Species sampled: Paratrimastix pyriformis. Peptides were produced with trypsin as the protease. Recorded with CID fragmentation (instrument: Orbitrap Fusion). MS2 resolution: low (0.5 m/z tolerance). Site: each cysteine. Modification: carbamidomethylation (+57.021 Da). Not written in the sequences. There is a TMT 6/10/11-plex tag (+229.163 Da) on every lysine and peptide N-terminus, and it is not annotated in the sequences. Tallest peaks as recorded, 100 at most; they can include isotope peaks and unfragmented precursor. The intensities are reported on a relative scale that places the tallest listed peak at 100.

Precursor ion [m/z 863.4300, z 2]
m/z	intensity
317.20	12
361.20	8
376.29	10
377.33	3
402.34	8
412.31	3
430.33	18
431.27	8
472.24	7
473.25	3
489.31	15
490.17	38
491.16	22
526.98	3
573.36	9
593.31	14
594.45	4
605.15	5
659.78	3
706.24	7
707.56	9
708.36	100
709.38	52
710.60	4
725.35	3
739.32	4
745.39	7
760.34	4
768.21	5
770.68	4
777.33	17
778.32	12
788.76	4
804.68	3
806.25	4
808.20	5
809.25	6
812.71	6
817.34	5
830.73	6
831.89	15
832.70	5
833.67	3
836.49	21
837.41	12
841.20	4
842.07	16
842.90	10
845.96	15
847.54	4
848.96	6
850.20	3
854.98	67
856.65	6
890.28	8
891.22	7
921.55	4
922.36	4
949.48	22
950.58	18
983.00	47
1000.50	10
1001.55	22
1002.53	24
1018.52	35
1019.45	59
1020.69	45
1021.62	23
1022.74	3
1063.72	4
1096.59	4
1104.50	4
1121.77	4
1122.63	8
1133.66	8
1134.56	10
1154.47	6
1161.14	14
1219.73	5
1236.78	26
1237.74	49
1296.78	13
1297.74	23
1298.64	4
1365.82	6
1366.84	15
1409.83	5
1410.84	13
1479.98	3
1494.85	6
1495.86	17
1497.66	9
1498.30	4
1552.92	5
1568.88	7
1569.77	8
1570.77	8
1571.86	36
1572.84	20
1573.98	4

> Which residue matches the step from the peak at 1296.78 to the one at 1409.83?
The two peaks differ by 113.05; this matches leucine or isoleucine (L/I), residue mass 113.08.

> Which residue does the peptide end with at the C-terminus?
The residue is arginine (R).

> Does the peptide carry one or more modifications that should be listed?
None.

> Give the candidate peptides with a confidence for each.
  SIYDQIATDEEGR (prob. 99%)

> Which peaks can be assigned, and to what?
y_3 = 361.20, y_4 = 490.17, y_5 = 605.15, y_6 = 706.24, y_7 = 777.33, y_9 = 1018.52, y_10 = 1133.66, y_11 = 1296.78, y_12 = 1409.83, b_1 = 317.20, b_2 = 430.33, b_3 = 593.31, b_4 = 708.36, b_5 = 836.49, b_6 = 949.48, b_8 = 1121.77, b_9 = 1236.78, b_10 = 1365.82, b_11 = 1494.85, y_4-H2O = 472.24, y_7-NH3 = 760.34, y_9-H2O = 1000.50, y_9-NH3 = 1001.55, b_2-H2O = 412.31, b_7-H2O = 1002.53, b_8-NH3 = 1104.50, b_9-NH3 = 1219.73, a_2 = 402.34, a_6 = 921.55, b_3 13C = 594.45, b_4 13C = 709.38, b_5 13C = 837.41

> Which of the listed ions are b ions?
b1, b2, b3, b4, b5, b6, b8, b9, b10 and b11.

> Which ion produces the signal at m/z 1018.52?
mz=1018.52; ion=y_9; description=the last 9 residues (QIATDEEGR), charge 1+

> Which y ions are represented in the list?
y3, y4, y5, y6, y7, y9, y10, y11 and y12.